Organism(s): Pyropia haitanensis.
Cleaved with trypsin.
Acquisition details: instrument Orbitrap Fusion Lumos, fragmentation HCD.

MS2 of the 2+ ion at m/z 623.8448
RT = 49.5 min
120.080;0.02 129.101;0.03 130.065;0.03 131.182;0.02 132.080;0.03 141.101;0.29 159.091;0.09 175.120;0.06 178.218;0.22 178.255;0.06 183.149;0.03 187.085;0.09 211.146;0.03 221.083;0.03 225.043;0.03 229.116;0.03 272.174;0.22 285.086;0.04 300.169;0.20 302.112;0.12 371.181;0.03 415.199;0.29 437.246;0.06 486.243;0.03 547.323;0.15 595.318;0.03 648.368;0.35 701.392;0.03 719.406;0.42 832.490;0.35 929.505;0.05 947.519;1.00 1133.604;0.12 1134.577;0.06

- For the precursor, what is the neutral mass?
  By the relation M = (m/z − 1.00728) × 2, M is 1245.675 Da.

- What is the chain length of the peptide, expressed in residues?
  A total of 11 residues.

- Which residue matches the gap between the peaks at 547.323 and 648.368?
  Measured gap 101.045 versus residue mass 101.048: a match to threonine (T).

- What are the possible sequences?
  LWDLATGLTTR (confidence 99%)

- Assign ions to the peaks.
  159.091,immonium W
175.120,y1
272.174,a2
300.169,b2
302.112,int WD
415.199,b3
547.323,y5
648.368,y6
701.392,y7-H2O
719.406,y7
832.490,y8
929.505,y9-H2O
947.519,y9
1133.604,y10